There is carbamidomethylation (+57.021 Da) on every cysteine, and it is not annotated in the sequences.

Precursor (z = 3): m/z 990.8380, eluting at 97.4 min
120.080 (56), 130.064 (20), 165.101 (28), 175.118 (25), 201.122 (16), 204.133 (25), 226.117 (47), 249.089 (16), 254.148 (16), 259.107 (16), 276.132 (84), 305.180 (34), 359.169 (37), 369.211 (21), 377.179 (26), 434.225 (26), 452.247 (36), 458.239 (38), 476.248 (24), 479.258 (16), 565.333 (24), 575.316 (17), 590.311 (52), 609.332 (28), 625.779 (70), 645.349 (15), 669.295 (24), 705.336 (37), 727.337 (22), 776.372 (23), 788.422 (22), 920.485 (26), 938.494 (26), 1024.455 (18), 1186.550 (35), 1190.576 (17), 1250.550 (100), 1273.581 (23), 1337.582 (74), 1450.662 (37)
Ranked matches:
1. FQTVVSYLPTVATILSPETM[+15.9949]AN[+0.9840]GVETGK	99%
PTMs: oxidation on M20 and deamidation on N22
Elemental formula: C132H212N30O45S
Calculated monoisotopic mass: 2969.4944 Da
Error: -0.7 ppm
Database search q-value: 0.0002
Measured neutral mass: 2969.492 Da
Order taken from the database: F1-Q2, S6-L8, P9-I14, P17-E18, T19-M20, G23-V24, G27-K28
Fragment matches: 120.080 = immonium F, 201.122 = int TV, 204.133 = y2, 249.089 = int TM[+15.9949], 259.107 = b2-NH3, 276.132 = b2, 305.180 = y3, 359.169 = b3-H2O, 369.211 = int PTVA, 377.179 = b3, 434.225 = y4, 458.239 = b4-H2O, 476.248 = b4, 575.316 = b5, 590.311 = y6, 625.779 = y12 2+, 669.295 = y13 2+, 705.336 = y7, 776.372 = y8, 920.485 = b8-H2O, 938.494 = b8, 1024.455 = y10, 1186.550 = y12-CH4SO, 1250.550 = y12, 1273.581 = y13-CH4SO, 1337.582 = y13, 1450.662 = y14

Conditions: Sample species: Marchantia polymorpha. Recorded for this sample: run type: fraction series; material: thallus with rhizoids; pooled conditions: Tak-1, Tak-2, Mpfer-1, Mpmri-1; extract: strong cation exchange fractionation; fraction: SCX fraction 6. The digesting enzyme was trypsin. How were the spectra acquired? On Q Exactive Plus, using HCD.